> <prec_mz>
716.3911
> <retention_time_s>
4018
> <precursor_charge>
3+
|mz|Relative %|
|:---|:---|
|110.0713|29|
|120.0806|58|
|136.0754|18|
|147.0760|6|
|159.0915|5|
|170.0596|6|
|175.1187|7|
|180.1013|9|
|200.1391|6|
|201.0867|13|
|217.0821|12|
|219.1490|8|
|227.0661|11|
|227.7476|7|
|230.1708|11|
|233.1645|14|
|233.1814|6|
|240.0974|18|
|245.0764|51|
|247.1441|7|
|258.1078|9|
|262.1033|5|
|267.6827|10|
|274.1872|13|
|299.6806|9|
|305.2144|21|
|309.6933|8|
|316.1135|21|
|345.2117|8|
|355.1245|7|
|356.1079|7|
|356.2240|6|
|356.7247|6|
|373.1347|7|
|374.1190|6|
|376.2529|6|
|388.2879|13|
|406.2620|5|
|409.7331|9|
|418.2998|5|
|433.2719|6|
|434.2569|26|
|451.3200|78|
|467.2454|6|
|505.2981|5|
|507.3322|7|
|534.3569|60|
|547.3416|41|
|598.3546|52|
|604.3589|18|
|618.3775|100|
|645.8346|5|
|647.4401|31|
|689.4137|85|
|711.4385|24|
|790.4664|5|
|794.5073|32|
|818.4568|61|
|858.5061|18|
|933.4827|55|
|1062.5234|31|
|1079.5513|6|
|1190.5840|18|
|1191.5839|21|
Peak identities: 618.38 b3; 689.41 b4; 451.32 y1; 818.46 b5; 534.36 y2-CH4SO; 120.08 Imm-F; 933.48 b6; 598.35 y2; 245.08 int(ED); 547.34 b2; 794.51 y4-CH4SO; 647.44 y3-CH4SO; 1062.52 b7; 434.26 b1; 711.44 y3; 316.11 int(AED); 305.21 whole tag; 1191.58 b8 13C; 1190.58 b8; 858.51 y4; 240.10 int(EQ-H2O); 201.09 int(AE); 217.08 int(ED-CO); 227.07 int(ED-H2O); 267.68 y2-CH4SO++; 258.11 int(EQ); 299.68 y2++; 219.15 int(VF-CO); 373.13 int(DEQ); 355.12 int(DEQ-H2O); 247.14 int(VF); 356.11 int(EDE-H2O); 374.12 int(EDE); 356.22 y3++; 790.47 a5; 406.26 a1
Best hit: (tmtpro)-ELAAEDEQVFLM(ox)K(tmtpro) (0.99)
Chemical formula: C83[13C]14H157N17[15N]4O30S
Theoretical neutral mass: 2146.1477 Da
Share of listed intensity explained: 80%
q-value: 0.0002
Observed mass: 2146.151 Da
Order not fixed by the main ion series: none

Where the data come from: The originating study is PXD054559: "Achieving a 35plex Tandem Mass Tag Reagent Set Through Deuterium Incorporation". The specimen is from Homo sapiens. The sample: material: cells. Digestion was done with trypsin. The fragments were produced by HCD.